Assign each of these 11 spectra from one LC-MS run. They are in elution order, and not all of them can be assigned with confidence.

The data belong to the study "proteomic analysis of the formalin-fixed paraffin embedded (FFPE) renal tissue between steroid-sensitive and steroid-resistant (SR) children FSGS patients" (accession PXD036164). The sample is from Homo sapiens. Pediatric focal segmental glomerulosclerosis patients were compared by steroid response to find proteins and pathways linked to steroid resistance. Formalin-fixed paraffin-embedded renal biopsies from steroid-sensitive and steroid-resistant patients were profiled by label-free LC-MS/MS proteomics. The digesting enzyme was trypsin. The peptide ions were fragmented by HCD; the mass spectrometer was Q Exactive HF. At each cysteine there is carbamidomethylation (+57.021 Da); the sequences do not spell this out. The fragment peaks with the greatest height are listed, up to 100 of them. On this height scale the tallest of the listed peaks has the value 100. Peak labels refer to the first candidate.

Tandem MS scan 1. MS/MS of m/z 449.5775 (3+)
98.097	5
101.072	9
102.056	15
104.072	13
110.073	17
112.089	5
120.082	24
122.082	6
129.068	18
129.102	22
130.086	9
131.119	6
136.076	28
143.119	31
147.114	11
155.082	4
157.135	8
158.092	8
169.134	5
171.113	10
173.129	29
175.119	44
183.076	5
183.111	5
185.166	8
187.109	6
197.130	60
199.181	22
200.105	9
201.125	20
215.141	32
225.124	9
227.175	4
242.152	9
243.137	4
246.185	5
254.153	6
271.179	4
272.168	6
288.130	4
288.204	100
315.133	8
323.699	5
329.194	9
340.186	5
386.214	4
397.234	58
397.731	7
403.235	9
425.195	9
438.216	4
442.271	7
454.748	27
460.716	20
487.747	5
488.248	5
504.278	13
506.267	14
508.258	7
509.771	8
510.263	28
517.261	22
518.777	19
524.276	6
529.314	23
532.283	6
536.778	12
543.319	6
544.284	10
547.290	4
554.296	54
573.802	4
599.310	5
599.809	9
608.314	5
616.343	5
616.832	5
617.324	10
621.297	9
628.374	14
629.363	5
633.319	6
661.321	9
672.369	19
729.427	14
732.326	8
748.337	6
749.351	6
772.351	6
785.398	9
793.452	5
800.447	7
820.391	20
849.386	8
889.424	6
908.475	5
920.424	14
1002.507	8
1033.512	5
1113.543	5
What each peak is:
y1	175.119
a2	173.129
y10 2+	517.261
b2	201.125
Q immonium	101.072
y7-NH3	785.398
y1-NH3	158.092
y10-H2O 2+	508.258
R-NH3 immonium	112.089
y10	1033.512
b2-H2O	183.111
y11 2+	573.802
ID: TVLSGSIMQGTPR
Certainty: 50%
Not ruled out: ITCGKVDAVDLR (prob. 10%); something else (prob. 40%)
The fragments do not clearly separate these candidates.

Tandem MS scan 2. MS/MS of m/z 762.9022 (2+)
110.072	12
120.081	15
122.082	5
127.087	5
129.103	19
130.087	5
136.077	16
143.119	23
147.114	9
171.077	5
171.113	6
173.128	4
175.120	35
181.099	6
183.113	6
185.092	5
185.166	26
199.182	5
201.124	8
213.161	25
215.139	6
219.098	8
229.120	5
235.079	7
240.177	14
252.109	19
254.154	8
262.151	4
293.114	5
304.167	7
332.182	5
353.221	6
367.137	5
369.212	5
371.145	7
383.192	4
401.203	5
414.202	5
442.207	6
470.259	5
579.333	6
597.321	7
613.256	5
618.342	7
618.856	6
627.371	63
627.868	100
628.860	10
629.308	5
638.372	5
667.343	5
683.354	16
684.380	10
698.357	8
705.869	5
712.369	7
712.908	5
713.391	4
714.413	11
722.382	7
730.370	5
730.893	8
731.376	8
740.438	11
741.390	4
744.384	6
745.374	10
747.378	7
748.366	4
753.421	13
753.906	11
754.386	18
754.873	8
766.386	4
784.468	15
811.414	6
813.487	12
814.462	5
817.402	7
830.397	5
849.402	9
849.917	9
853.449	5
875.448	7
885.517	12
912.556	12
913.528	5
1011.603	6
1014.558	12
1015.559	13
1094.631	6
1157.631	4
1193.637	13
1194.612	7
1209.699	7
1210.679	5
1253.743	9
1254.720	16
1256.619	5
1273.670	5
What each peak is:
y5	627.371
y1	175.120
b2	252.109
precursor-NH3 2+	754.386
H immonium	110.072
y7	813.487
y8	912.556
y6	714.413
precursor-CH4SO 2+	730.893
b7-CH4SO	747.378
y2	304.167
b2-NH3	235.079
y9	1011.603
b3	367.137
y12 2+	705.869
y11	1273.670
b11-CH4SO	1157.631
ID: NHDM(ox)VVVSPILER
Certainty: 99%
Not ruled out: none found
PTMs: oxidation on M4
Monoisotopic mass: 1523.7766 Da
Precursor error: +8.7 ppm
Residues the ladder does not order: P9-L11

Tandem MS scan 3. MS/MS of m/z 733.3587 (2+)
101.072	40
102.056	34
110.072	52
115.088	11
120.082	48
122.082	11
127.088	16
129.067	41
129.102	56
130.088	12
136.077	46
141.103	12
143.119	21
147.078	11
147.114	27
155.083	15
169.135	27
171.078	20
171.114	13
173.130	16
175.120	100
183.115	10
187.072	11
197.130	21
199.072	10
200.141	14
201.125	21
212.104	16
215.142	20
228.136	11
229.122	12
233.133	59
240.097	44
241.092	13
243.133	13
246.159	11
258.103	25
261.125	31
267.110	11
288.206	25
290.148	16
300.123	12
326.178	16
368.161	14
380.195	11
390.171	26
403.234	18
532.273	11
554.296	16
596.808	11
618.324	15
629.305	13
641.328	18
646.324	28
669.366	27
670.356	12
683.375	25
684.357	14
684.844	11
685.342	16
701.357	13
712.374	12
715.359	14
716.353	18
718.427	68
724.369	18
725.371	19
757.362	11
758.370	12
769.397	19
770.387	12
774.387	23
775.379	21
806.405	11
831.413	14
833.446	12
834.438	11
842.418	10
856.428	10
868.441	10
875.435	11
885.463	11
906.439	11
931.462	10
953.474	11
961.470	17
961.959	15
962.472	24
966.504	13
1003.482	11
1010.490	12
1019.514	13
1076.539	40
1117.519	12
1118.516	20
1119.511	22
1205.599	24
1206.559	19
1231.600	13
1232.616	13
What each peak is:
y1	175.120
y6	718.427
a2	233.133
Y immonium	136.077
y10	1076.539
E immonium	102.056
b2	261.125
b3	390.171
y11	1205.599
b2-CH4SO	197.130
precursor-CH4SO 2+	701.357
y9	1019.514
y7	833.446
y2	246.159
ID: M(ox)LEGGEDPLYVAR
Certainty: 99%
Not ruled out: none found
PTMs: oxidation on M1
Monoisotopic mass: 1464.6919 Da
Precursor error: +7.5 ppm
Residues the ladder does not order: M1-L2, G5-E6, P8-V11

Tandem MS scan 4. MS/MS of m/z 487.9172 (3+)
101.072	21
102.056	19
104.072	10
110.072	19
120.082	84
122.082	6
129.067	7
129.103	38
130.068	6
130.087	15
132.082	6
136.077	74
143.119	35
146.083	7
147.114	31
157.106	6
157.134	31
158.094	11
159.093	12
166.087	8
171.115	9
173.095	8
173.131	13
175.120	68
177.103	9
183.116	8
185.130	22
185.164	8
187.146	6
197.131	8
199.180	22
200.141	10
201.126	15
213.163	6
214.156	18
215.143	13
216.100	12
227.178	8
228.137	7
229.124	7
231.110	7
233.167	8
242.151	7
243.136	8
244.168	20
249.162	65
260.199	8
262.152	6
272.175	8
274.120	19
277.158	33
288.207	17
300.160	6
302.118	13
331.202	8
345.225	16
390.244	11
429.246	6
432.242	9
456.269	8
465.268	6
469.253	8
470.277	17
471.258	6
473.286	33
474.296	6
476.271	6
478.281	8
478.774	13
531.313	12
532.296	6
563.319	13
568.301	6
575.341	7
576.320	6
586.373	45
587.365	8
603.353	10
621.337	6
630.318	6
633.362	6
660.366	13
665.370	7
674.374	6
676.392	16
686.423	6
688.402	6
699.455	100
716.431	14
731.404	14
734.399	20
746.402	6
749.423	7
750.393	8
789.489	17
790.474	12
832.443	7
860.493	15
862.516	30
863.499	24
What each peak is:
y1-H2O	129.103
y1	147.114
Q immonium	101.072
y2	244.168
E immonium	102.056
a2	274.120
y1-NH3	130.087
y7	731.404
b2	302.118
y6	660.366
y5	531.313
W immonium	159.093
y4	432.242
y3	331.202
y8	832.443
ID: DWSQITAEVTSPK
Certainty: 90%
Not ruled out: none found
PTMs: none
Monoisotopic mass: 1460.7147 Da
Precursor error: +10.3 ppm
Residues the ladder does not order: D1-W2, S3-I5

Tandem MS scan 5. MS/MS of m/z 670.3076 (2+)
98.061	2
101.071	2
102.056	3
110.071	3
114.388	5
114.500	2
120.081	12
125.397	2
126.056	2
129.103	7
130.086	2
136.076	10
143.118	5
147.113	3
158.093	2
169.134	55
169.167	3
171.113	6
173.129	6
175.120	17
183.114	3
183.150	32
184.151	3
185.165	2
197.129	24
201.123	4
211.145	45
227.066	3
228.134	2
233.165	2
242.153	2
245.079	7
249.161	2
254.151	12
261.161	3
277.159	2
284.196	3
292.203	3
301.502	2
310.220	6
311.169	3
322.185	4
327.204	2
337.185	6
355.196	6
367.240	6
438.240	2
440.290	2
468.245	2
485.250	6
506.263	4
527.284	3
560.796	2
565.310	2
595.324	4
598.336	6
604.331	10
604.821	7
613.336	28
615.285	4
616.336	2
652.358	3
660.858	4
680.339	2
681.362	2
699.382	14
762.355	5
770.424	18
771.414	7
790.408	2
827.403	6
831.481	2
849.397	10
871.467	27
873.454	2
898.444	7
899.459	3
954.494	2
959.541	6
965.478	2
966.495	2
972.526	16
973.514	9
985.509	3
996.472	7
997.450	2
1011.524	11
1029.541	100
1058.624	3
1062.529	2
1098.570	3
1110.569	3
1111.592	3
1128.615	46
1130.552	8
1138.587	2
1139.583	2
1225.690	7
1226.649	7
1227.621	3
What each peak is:
y1	175.120
F immonium	120.081
y6	849.397
Y immonium	136.076
b2	245.079
y7	996.472
y5	762.355
y4	615.285
b2-H2O	227.066
a1	102.056
y1-NH3	158.093
ID: EDVFSFYYNR
Certainty: 90%
Not ruled out: none found
PTMs: none
Monoisotopic mass: 1338.5881 Da
Precursor error: +9.4 ppm
Residues the ladder does not order: E1-D2, Y7-N9
Probable co-eluting peptide: LPVGTTATLYFR [z=2] - b2 211.145, y4 598.336, y5 699.382, y6 770.424, y7 871.467, y8 972.526, y9 1029.541, y10 1128.615

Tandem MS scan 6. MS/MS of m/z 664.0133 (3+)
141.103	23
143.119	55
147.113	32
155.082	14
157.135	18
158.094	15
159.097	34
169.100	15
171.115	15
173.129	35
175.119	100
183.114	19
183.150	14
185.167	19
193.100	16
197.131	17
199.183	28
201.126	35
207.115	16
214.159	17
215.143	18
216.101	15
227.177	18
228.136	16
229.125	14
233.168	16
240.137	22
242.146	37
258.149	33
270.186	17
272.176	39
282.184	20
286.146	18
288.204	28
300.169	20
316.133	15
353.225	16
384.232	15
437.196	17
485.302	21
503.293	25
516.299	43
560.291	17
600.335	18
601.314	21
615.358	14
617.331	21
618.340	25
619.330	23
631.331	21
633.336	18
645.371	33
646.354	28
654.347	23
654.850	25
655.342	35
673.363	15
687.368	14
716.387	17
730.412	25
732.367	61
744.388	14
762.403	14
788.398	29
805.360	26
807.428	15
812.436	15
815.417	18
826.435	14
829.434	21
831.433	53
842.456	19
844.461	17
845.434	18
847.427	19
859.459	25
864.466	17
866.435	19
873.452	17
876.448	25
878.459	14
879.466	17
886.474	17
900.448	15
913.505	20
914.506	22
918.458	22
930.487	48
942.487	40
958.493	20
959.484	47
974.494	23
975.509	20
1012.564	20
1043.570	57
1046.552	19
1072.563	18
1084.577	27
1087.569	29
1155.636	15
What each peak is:
y1	175.119
y6	732.367
y7	831.433
y8	959.484
a2	272.176
y2	288.204
b6	805.360
y4	503.293
b2	300.169
y9	1072.563
y1-NH3	158.094
ID: IWTQEM(ox)LLQVNDQSLR
Certainty: 99%
Not ruled out: none found
PTMs: oxidation on M6
Monoisotopic mass: 1988.9990 Da
Precursor error: +9.6 ppm
Residues the ladder does not order: I1-W2, T3-M6, N11-D12, Q13-S14

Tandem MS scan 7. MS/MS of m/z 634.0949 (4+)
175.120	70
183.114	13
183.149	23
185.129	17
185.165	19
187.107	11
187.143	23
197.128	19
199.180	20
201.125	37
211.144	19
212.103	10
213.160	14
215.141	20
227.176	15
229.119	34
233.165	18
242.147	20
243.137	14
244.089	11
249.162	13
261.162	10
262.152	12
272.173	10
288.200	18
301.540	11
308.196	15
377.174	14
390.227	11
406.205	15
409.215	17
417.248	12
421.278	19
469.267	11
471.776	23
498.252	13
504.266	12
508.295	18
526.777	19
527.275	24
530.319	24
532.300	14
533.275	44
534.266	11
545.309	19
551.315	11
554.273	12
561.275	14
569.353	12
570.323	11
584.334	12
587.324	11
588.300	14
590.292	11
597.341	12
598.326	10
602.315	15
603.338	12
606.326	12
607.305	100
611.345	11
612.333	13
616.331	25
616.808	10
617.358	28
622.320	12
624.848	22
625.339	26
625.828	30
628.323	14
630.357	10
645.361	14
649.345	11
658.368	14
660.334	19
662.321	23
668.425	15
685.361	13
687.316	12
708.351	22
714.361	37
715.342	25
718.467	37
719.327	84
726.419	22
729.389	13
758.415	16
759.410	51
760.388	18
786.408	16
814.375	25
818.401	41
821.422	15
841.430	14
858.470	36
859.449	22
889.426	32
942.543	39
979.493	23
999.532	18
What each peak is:
y7	719.327
y1	175.120
y5	533.275
y8	818.401
y9	889.426
a2	183.149
y6	662.321
b2	211.144
b4	421.278
b3	308.196
y3	377.174
ID: LPPLPVTPGM(ox)EGAGVVIAVGEGVSDR
Certainty: 90%
Not ruled out: none found
PTMs: oxidation on M10
Monoisotopic mass: 2532.3258 Da
Precursor error: +9.7 ppm
Residues the ladder does not order: L1-P2, P5-I17, G22-V23, S24-D25

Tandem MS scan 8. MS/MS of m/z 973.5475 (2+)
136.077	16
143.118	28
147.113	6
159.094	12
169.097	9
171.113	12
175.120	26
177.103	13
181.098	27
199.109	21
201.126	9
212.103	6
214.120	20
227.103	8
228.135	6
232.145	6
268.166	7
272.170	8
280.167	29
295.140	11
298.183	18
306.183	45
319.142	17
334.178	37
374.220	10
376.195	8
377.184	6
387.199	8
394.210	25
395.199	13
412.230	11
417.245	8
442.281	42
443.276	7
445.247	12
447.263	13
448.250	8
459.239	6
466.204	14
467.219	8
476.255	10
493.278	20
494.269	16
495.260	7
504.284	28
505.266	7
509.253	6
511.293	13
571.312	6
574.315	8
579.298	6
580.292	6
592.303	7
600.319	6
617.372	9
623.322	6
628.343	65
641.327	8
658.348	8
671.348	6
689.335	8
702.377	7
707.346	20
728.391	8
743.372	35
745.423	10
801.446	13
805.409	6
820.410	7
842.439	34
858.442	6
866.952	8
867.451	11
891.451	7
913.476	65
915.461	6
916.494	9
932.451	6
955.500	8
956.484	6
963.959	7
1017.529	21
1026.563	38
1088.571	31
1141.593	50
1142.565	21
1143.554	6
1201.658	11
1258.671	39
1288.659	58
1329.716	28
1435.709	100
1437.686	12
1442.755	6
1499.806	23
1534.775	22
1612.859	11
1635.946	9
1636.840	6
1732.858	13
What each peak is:
b11	1258.671
b12	1329.716
y5	504.284
b14	1499.806
b9	1017.529
y4	447.263
y6	617.372
y1	147.113
ID: QLTIFNTQAQIAIGGKDK
Certainty: 45%
Not ruled out: M(ox)LAAVSRVLSGASQKPASR with an M+1 precursor (prob. 5%); something else (prob. 50%)
The fragments do not clearly separate these candidates.
Probable co-eluting peptide: VNPTVFFDIAVDGEPLGR [z=2] - y1 175.120, b2 214.120, y4 442.281, y6 628.343, y7 743.372, y8 842.439, y9 913.476, y10 1026.563, y11 1141.593, y12 1288.659

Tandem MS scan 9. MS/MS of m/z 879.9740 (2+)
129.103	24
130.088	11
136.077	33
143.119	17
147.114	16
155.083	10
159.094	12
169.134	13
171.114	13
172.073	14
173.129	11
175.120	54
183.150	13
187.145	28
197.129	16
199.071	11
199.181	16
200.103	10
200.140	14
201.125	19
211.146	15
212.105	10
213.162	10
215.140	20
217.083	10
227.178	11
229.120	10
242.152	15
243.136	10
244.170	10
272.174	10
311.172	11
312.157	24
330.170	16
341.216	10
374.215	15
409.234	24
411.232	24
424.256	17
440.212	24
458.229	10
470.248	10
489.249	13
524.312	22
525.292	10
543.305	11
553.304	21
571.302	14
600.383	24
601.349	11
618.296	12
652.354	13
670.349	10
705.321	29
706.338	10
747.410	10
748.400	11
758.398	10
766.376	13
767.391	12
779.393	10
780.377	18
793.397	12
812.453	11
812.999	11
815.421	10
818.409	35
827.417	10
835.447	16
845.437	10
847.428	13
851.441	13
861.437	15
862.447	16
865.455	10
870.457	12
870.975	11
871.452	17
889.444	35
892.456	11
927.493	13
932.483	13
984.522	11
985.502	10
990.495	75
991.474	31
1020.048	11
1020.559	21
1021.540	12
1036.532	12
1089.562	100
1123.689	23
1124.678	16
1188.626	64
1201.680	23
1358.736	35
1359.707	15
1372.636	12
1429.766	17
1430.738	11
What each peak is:
y10	1089.562
y9	990.495
y11	1188.626
y1	175.120
y7	818.409
y13	1358.736
y8	889.444
y6	705.321
b3-H2O	312.157
b5-H2O	440.212
b6-H2O	553.304
y14	1429.766
precursor-NH3 2+	871.452
b3	330.170
int(IAG)	242.152
y3	374.215
b6	571.302
y4	489.249
y5	618.296
precursor-H2O 2+	870.975
b2-H2O	199.071
b2	217.083
b5	458.229
ID: ESIAGLVVTAISEDAQR
Certainty: 99%
Not ruled out: none found
PTMs: none
Monoisotopic mass: 1757.9159 Da
Precursor error: +9.9 ppm
Residues the ladder does not order: E1-S2, A15-Q16

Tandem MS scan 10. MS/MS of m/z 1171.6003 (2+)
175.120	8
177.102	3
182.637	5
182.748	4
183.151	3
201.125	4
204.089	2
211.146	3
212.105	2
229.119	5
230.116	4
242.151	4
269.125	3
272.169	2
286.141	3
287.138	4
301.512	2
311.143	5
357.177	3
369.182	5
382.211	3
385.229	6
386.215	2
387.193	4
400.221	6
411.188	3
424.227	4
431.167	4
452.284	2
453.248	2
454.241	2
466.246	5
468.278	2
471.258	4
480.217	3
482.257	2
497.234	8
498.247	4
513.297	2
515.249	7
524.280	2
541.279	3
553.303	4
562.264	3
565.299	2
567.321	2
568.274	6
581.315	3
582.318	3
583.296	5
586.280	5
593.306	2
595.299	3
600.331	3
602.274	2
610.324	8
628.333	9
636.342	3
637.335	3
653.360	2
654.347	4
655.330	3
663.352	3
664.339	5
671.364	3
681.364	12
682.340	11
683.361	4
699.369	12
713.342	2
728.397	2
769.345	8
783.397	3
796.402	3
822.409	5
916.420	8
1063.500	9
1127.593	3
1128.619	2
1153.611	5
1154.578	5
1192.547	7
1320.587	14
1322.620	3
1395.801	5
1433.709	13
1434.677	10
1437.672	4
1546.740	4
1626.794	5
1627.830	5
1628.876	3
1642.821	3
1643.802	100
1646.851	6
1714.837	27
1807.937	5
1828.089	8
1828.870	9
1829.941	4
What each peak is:
y13	1643.802
y14	1714.837
y10	1320.587
b7	699.369
b7-H2O	681.364
b7-NH3	682.340
b6	628.333
y8	1063.500
b5-H2O	497.234
y7	916.420
b6-H2O	610.324
y1	175.120
y6	769.345
y9	1192.547
b5	515.249
int(LGTQ)	400.221
b2	229.119
y13-NH3	1626.794
y13 2+	822.409
y3	466.246
b4-H2O	369.182
int(TQ)	230.116
a2	201.125
int(GTQ)	287.138
y12	1546.740
b4	387.193
int(QL)	242.151
int(PI)	211.146
b3	286.141
int(PI-CO)	183.151
int(GTQ-H2O)	269.125
int(TQ-H2O)	212.105
int(PIIQEF)	728.397
ID: DLGTQLAPIIQEFFSSEQYR
Certainty: 99%
Not ruled out: none found
PTMs: none
Monoisotopic mass: 2341.1590 Da
Precursor error: +11.5 ppm
Residues the ladder does not order: D1-L2, S15-E17, Q18-Y19

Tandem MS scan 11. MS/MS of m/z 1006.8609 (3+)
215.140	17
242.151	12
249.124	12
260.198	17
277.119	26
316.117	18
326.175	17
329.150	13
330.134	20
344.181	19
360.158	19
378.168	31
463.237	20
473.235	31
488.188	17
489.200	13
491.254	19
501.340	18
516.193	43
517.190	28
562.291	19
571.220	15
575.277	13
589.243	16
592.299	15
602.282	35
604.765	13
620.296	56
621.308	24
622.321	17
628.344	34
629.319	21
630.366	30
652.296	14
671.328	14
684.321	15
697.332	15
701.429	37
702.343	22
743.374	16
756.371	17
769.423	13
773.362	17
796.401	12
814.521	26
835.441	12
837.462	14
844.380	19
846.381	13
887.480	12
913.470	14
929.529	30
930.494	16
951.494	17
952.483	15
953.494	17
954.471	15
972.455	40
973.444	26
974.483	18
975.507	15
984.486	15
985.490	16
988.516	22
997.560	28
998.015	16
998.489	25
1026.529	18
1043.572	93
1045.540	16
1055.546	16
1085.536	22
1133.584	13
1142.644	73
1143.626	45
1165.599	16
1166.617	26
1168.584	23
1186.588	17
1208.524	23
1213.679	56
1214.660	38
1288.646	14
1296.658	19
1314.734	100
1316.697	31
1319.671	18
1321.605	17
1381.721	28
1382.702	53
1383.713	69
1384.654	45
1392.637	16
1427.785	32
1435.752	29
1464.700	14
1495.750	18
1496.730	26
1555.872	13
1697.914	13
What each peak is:
y12	1314.734
y9	1043.572
y10	1142.644
y11	1213.679
b5	620.296
y6	701.429
b5-H2O	602.282
y13	1427.785
b4-H2O	473.235
b3	378.168
y8	929.529
b2	277.119
b10	1208.524
b4	491.254
b3-H2O	360.158
int(ETL)	344.181
y9-NH3	1026.529
y4	501.340
b11	1321.605
y2	260.198
b12	1392.637
a5	592.299
y14-H2O 2+	769.423
y14	1555.872
y16	1697.914
b7	846.381
a2	249.124
ID: FETLEPEM(ox)NTLAAQITAVNDIAEQLLK
Certainty: 99%
Not ruled out: none found
PTMs: oxidation on M8
Monoisotopic mass: 3017.5267 Da
Precursor error: +11.3 ppm
Residues the ladder does not order: F1-E2, P6-E7, M8-T10, D20-I21, A22-E23, Q24-L25, L26-K27